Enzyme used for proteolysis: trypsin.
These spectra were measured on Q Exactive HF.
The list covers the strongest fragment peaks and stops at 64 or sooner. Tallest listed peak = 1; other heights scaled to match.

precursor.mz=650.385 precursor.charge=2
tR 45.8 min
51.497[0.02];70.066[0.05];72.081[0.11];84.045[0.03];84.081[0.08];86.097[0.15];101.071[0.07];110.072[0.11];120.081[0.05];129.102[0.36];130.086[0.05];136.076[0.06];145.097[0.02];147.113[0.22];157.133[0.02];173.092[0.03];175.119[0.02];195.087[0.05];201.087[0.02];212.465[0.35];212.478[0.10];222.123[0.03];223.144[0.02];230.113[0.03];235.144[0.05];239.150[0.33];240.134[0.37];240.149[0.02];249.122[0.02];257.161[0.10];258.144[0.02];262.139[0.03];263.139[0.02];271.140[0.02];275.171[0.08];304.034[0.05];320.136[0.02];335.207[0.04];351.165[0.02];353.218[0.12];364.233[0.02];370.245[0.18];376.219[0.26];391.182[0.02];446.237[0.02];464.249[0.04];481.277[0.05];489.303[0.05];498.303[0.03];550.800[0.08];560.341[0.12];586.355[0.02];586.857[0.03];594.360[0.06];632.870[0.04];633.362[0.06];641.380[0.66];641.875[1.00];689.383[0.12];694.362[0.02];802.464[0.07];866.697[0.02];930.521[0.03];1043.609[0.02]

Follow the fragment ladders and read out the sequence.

For precursor m/z 650.385 and charge 2+: neutral mass 1298.755 Da.

y series, C-terminal end first, starting from the mass of water plus a proton (19.018):
y1 147.113: +128.095 = K
y2 275.171: +128.058 = Q
y3 376.219: +101.048 = T
y4 489.303: +113.084 = L/I
y5 560.341: +71.038 = A
y6 689.383: +129.042 = E
y7 802.464: +113.081 = L/I
y8 930.521: +128.057 = Q
y9 1043.609: +113.088 = L/I
Taking the last y ion from MH+ leaves 256.15 = perhaps K + Q (order unknown)

The b ions, taken from the N-terminus, build up from a proton (1.007):
b2 257.161: +256.154 = perhaps K + Q (order unknown)
b3 370.245: +113.084 = L/I
b4 498.303: +128.058 = Q

So far the sequence reads [gap 256.154]LQLEALTQK, with masses in place of the unread parts. L stands for leucine or isoleucine, which have the same mass.

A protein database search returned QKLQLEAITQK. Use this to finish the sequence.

256.154 Da is QK, whose residues add up to 256.154.
Its calculated mass is 1298.756 Da, and the precursor gives 1298.755.

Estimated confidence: very strong
Marked peaks: {"84.045": "immonium E-H2O", "84.081": "immonium K-NH3", "86.097": "immonium L/I", "101.071": "a1", "129.102": "y1-H2O", "130.086": "y1-NH3", "147.113": "y1", "173.092": "EA-CO internal", "201.087": "EA internal", "230.113": "TQ internal", "239.150": "b2-H2O", "240.134": "b2-NH3", "257.161": "b2", "258.144": "y2-NH3", "275.171": "y2", "353.218": "b3-NH3", "370.245": "b3", "376.219": "y3", "481.277": "b4-NH3", "489.303": "y4", "498.303": "b4", "560.341": "y5", "586.355": "y10++", "594.360": "b5-NH3", "641.380": "parent-H2O++", "641.875": "parent-NH3++", "689.383": "y6", "802.464": "y7", "930.521": "y8", "1043.609": "y9"}